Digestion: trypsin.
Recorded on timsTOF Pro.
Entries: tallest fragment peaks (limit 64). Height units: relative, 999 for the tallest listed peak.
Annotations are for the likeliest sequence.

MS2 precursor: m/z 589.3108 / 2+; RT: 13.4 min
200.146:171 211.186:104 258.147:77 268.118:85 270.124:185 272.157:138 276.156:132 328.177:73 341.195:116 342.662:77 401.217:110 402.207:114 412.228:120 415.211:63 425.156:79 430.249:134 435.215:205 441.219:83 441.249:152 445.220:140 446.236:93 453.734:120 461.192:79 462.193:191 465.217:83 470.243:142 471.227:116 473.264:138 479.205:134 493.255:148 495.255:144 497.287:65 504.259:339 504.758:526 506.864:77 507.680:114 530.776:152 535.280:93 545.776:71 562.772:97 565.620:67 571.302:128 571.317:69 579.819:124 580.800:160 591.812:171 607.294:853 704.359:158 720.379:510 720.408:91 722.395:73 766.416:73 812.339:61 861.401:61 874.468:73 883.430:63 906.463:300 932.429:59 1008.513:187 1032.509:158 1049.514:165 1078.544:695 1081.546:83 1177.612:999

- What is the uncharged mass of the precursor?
  Mass (neutral) 1176.607 Da, computed as (m/z − 1.00728) × 2.

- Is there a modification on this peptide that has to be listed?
  No modifications to list.

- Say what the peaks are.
  276.16 [y2], 470.24 [y4], 607.29 [y5], 720.38 [y6], 906.46 [y7], 453.73 [y7++], 504.26 [y8++], 1078.54 [y9], 272.16 [b3], 571.32 [b5], 258.15 [y2-H2O], 445.22 [y7-NH3++], 495.26 [y8-H2O++], 530.78 [y9-H2O++], 580.80 [prec-NH3++], 1177.61 [prec], 401.22 [int(TWL)], 461.19 [int(HGHE)]

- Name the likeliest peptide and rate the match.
  VATWLHGHEK [very high]

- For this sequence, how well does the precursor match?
  Theoretical m/z 589.3093; mass error +2.6 ppm.

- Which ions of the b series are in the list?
  b3 and b5.

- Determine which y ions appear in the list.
  y2, y4, y5, y6, y7, y8 and y9.

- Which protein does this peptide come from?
  O-succinylhomoserine sulfhydrylase (BruAb1_0807, Q57DV9), residues 305 to 314.